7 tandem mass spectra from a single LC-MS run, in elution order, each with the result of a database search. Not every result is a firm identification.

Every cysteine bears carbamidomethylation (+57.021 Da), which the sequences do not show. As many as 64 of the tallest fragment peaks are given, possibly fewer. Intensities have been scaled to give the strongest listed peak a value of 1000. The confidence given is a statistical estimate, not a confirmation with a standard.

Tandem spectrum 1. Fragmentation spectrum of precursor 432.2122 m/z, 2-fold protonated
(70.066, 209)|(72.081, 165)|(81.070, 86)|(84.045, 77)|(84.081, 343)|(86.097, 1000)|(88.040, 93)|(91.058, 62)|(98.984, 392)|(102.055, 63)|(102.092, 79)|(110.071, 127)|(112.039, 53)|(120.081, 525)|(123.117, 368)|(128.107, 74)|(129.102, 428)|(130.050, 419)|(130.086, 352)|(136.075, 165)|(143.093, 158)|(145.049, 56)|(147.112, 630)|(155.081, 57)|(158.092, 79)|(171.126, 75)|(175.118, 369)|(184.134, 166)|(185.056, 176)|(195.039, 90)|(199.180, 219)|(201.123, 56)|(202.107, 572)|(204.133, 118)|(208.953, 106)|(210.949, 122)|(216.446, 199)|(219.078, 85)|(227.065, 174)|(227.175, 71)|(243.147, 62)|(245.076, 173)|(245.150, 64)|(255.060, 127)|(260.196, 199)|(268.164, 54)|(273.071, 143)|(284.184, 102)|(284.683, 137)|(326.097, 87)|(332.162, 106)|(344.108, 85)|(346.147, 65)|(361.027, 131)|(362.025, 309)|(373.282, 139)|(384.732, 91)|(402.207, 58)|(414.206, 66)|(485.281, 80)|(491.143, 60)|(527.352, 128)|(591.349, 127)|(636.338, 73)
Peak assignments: 147.112 -> y(1) +K, 260.196 -> y(2) +L, 373.282 -> y(3) +L, 591.349 -> y(5) +AM[+15.9949], 273.071 -> b(2) +[+42.0106]-DD, 344.108 -> b(3) +A, 491.143 -> b(4) +M[+15.9949], 129.102 -> y(1)-H2O, 130.086 -> y(1)-NH3, 527.352 -> y(5)-CH4SO, 255.060 -> b(2)-H2O, 326.097 -> b(3)-H2O, 130.050 -> a(1), 245.076 -> a(2), 332.162 -> internal AM[+15.9949]L, 84.081 -> imm(K-NH3), 86.097 -> imm(L/I), 88.040 -> imm(D)
Putative IDs: {"[+42.0106]-DDAM[+15.9949]LLK": "65%"}

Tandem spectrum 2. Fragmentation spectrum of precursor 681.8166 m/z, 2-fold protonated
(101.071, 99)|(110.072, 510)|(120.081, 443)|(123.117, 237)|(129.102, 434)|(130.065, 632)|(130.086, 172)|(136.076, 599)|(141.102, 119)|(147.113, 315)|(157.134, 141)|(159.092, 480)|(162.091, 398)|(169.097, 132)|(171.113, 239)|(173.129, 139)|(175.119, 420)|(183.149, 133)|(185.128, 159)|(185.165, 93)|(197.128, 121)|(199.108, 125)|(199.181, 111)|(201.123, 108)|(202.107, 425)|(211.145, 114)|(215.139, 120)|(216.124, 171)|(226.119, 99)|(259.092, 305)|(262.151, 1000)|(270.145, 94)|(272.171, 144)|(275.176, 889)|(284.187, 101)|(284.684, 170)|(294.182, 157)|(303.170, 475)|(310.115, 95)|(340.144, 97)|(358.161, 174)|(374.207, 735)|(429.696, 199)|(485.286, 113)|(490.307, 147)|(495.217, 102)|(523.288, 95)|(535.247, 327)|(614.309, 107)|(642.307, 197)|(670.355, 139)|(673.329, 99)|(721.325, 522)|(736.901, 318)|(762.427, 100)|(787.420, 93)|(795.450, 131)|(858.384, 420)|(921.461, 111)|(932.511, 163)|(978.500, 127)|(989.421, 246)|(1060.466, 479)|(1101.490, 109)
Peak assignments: 175.119 -> y(1) +R, 262.151 -> y(2) +S, 535.247 -> y(5) +GTD, 721.325 -> y(6) +W, 858.384 -> y(7) +H, 429.696 -> y(7)++, 989.421 -> y(8) +M, 495.217 -> y(8)++, 1060.466 -> y(9) +A, 303.170 -> b(2) +[+26.0157]-IY, 374.207 -> b(3) +A, 642.307 -> b(5) +MH, 1101.490 -> b(9), 275.176 -> a(2), 614.309 -> a(5), 340.144 -> internal AMH, 110.072 -> imm(H), 136.076 -> imm(Y), 159.092 -> imm(W)
Putative IDs: {"[+26.0157]-IYAMHWGTDSR": "85%"}
Theoretical neutral mass: 1361.6187 Da
Precursor error: -0.0 ppm
Backbone bonds with an ion: 7 of 10
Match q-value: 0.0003

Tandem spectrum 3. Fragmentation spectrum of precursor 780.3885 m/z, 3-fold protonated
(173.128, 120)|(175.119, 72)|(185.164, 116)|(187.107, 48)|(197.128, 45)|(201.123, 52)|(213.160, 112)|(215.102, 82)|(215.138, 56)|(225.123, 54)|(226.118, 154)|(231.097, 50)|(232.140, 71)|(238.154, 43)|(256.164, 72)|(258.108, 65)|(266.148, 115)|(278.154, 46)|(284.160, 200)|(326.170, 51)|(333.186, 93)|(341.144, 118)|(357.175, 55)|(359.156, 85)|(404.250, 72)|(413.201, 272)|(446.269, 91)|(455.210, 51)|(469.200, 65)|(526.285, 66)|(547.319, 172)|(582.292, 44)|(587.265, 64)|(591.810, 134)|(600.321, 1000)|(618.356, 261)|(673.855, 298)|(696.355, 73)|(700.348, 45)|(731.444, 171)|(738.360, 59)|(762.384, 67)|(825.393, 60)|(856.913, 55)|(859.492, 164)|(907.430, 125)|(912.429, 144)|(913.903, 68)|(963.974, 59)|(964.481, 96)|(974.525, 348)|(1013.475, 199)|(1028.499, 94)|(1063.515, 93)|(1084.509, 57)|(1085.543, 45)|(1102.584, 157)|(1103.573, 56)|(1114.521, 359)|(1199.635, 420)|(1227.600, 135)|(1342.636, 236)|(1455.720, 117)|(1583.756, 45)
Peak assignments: 404.250 -> y(3) +KEK, 696.355 -> y(5) +YE, 825.393 -> y(6) +E, 912.429 -> y(7) +S, 1013.475 -> y(8) +T, 1114.521 -> y(9) +T, 1227.600 -> y(10) +I, 1342.636 -> y(11) +D, 1455.720 -> y(12) +L, 1583.756 -> y(13) +Q, 856.913 -> y(14)++ +E, 907.430 -> y(15)++ +T, 963.974 -> y(16)++ +I, 1028.499 -> y(17)++ +E, 284.160 -> b(2) +[+42.0106]-IQ, 413.201 -> b(3) +E, 526.285 -> b(4) +I, 266.148 -> b(2)-H2O, 738.360 -> b(6)-H2O, 256.164 -> a(2), 341.144 -> internal TEQ-H2O, 357.175 -> internal QLD, 359.156 -> internal TEQ, 964.481 -> y(16)++ iso1
Putative IDs: {"[+42.0106]-IQEITEQLDITTSEYEKEK": "85%"}
Theoretical neutral mass: 2338.1428 Da
Precursor error: +0.4 ppm
Backbone bonds with an ion: 14 of 18
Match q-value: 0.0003
Taxon: Mus musculus

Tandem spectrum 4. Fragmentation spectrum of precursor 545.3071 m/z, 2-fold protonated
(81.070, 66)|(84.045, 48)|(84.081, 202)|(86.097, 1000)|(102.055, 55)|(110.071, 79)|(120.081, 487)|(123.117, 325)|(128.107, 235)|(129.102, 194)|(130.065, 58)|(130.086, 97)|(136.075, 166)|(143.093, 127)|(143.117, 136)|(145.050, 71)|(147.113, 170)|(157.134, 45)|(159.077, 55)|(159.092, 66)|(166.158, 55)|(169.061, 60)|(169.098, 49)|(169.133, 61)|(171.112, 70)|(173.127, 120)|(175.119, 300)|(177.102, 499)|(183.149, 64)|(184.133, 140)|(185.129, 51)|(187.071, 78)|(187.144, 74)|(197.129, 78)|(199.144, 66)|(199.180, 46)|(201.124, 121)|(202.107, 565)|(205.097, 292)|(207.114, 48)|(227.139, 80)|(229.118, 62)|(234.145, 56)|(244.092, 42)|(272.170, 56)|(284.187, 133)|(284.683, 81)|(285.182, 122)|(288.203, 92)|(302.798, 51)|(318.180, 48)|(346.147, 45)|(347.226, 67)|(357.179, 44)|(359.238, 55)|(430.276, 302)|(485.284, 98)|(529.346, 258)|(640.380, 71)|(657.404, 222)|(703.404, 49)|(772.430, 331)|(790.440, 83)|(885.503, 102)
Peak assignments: 175.119 -> y(1) +R, 288.203 -> y(2) +L, 359.238 -> y(3) +A, 430.276 -> y(4) +A, 529.346 -> y(5) +V, 657.404 -> y(6) +Q, 772.430 -> y(7) +D, 205.097 -> b(2) +GF, 318.180 -> b(3) +L, 640.380 -> y(6)-NH3, 177.102 -> a(2), 143.117 -> internal VA-CO, 157.134 -> internal AL-CO, 171.112 -> internal VA, 185.129 -> internal AL, 201.124 -> internal LD-CO, 229.118 -> internal LD, 244.092 -> internal DQ, 357.179 -> internal LDQ, 84.045 -> imm(Q-NH3), 86.097 -> imm(L/I), 120.081 -> imm(F)
Putative IDs: {"GFLDQVAALR": "99%"}
Theoretical neutral mass: 1088.5978 Da
Precursor error: +1.7 ppm
Backbone bonds with an ion: 8 of 9
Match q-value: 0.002
Cleavage: one end was not made by the enzyme

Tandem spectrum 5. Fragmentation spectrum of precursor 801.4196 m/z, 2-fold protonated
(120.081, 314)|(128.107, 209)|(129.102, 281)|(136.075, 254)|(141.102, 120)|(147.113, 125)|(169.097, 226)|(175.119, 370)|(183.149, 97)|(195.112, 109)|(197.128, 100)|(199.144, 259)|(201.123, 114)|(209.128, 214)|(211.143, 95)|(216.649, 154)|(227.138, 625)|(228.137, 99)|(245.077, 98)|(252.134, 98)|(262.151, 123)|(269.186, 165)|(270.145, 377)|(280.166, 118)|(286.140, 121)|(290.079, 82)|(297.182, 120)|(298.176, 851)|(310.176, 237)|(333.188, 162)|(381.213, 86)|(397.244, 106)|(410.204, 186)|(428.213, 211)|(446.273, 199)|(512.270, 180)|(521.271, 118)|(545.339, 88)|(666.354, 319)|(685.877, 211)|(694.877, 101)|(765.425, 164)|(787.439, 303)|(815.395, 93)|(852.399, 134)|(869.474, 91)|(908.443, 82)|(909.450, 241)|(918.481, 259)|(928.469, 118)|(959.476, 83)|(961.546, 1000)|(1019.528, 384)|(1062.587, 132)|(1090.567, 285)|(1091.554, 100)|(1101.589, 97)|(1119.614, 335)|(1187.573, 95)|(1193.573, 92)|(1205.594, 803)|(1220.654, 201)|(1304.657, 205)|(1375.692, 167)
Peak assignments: 175.119 -> y(1) +R, 262.151 -> y(2) +S, 333.188 -> y(3) +A, 446.273 -> y(4) +L, 545.339 -> y(5) +V, 787.439 -> y(7) +NQ, 918.481 -> y(8) +M, 1019.528 -> y(9) +T, 1090.567 -> y(10) +A, 1205.594 -> y(11) +D, 1304.657 -> y(12) +V, 1375.692 -> y(13) +A, 227.138 -> b(2) +[+42.0106]-LA, 298.176 -> b(3) +A, 397.244 -> b(4) +V, 512.270 -> b(5) +D, 815.395 -> b(8) +ATM, 1187.573 -> y(11)-H2O, 209.128 -> b(2)-H2O, 280.166 -> b(3)-H2O, 128.107 -> a(1), 199.144 -> a(2), 286.140 -> internal AVD
Putative IDs: {"[+42.0106]-LAAVDATMNQVLASR": "80%"}

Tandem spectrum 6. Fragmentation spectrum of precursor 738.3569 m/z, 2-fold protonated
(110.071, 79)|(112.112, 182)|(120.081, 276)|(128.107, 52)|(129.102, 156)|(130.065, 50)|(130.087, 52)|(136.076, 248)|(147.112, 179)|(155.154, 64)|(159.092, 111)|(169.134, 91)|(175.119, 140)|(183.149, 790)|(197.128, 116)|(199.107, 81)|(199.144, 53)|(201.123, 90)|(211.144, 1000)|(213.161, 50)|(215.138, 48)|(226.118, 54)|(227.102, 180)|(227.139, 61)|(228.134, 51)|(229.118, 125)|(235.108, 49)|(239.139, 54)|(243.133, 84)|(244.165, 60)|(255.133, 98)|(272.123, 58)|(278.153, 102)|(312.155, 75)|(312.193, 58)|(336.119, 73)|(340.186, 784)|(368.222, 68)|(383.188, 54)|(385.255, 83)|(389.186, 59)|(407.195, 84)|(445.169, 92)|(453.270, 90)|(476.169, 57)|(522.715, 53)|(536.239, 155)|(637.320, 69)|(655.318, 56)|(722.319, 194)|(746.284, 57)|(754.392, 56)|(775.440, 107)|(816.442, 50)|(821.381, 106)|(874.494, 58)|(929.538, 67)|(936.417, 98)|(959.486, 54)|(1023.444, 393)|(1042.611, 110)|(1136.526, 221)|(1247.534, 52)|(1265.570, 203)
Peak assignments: 147.112 -> y(1) +K, 278.153 -> y(2) +M, 407.195 -> y(3) +E, 536.239 -> y(4) +E, 722.319 -> y(5) +W, 821.381 -> y(6) +V, 936.417 -> y(7) +D, 1023.444 -> y(8) +S, 1136.526 -> y(9) +I, 1265.570 -> y(10) +E, 211.144 -> b(2) +[+26.0157]-LA, 340.186 -> b(3) +E, 453.270 -> b(4) +I, 754.392 -> b(7) +SDV, 129.102 -> y(1)-H2O, 130.087 -> y(1)-NH3, 389.186 -> y(3)-H2O, 637.320 -> b(6)-H2O, 112.112 -> a(1), 183.149 -> a(2), 312.193 -> a(3), 201.123 -> internal IS, 215.138 -> internal EI-CO, 243.133 -> internal EI, 445.169 -> internal WEE, 159.092 -> imm(W)
Putative IDs: {"[+26.0157]-LAEISDVWEEMK": "85%"}
Theoretical neutral mass: 1474.7014 Da
Precursor error: -1.4 ppm
Backbone bonds with an ion: 10 of 11
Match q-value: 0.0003
Taxon: Mus musculus

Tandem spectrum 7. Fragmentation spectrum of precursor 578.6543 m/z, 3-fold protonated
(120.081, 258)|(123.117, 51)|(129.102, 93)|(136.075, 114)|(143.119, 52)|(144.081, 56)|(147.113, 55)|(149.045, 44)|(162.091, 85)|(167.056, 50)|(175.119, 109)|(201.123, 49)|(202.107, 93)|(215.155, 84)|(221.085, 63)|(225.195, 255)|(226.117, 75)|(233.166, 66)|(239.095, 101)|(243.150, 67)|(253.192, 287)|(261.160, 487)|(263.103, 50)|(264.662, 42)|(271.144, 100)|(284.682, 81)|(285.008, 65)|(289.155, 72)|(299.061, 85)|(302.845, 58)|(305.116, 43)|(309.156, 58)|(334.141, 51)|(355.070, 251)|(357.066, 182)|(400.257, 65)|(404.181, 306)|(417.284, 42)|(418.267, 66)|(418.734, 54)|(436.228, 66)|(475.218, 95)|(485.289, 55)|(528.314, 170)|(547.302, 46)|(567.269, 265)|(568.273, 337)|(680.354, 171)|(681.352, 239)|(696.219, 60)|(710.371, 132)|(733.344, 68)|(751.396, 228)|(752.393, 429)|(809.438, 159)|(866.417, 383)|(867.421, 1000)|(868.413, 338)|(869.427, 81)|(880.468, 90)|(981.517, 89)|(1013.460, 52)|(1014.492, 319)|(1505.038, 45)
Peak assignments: 147.113 -> y(1) +K, 418.267 -> y(4) +SLA, 547.302 -> y(5) +E, 710.371 -> y(6) +Y, 809.438 -> y(7) +V, 880.468 -> y(8) +A, 981.517 -> y(9) +T, 253.192 -> b(2) +[+26.0157]-IL, 400.257 -> b(3) +F, 528.314 -> b(4) +Q, 129.102 -> y(1)-H2O, 201.123 -> y(2)-NH3, 225.195 -> a(2), 120.081 -> imm(F), 136.075 -> imm(Y)
Putative IDs: {"[+26.0157]-ILFQPQTAVYESLAK": "85%"}
Theoretical neutral mass: 1732.9400 Da
Precursor error: +0.6 ppm
Backbone bonds with an ion: 10 of 14
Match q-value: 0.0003
Taxon: Mus musculus

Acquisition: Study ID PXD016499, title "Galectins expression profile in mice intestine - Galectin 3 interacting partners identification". Material from Mus musculus was analysed. Sample conditions: strain: C57BL/6; material: jejunum enterocytes. Proteins were digested with trypsin. Fragmented by HCD.